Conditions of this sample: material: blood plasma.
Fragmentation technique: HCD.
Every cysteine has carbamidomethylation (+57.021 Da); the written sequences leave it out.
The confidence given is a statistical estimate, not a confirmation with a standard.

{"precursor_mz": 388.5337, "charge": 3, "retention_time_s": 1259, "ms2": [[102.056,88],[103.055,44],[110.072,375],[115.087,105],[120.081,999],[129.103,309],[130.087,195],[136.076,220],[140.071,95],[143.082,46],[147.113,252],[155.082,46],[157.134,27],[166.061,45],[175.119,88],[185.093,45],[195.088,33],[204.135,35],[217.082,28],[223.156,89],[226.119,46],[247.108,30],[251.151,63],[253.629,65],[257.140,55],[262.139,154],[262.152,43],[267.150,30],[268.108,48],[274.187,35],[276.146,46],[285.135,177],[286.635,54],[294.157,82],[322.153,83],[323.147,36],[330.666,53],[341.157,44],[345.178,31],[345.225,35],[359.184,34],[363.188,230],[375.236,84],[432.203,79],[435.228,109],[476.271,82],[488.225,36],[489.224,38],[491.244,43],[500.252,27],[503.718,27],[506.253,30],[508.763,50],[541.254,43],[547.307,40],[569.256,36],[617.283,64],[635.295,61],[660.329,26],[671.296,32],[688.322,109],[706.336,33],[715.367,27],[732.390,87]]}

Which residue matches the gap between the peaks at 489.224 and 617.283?
Peak-to-peak difference 128.059; matches glutamine (Q), residue mass 128.059.

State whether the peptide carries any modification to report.
Yes (deamidation on N9).

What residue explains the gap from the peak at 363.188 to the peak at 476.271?
gap=113.083; residue=leucine or isoleucine (L/I); residue mass=113.084

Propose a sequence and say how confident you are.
{"FFHGQALTN[+0.9840]K": "99%"}

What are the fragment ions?
147.11 y1 | 262.14 y2 | 363.19 y3 | 476.27 y4 | 547.31 y5 | 732.39 y7 | 435.23 y8^2 | 508.76 y9^2 | 432.20 b3 | 489.22 b4 | 617.28 b5 | 688.32 b6 | 129.10 y1-H2O | 130.09 y1-NH3 | 345.18 y3-H2O | 715.37 y7-NH3 | 500.25 y9-NH3^2 | 671.30 b6-NH3 | 267.15 a2 | 660.33 a6 | 195.09 int HG | 217.08 int TN[+0.9840] | 257.14 int FH-CO | 285.14 int FH | 323.15 int HGQ | 110.07 imm. H | 120.08 imm. F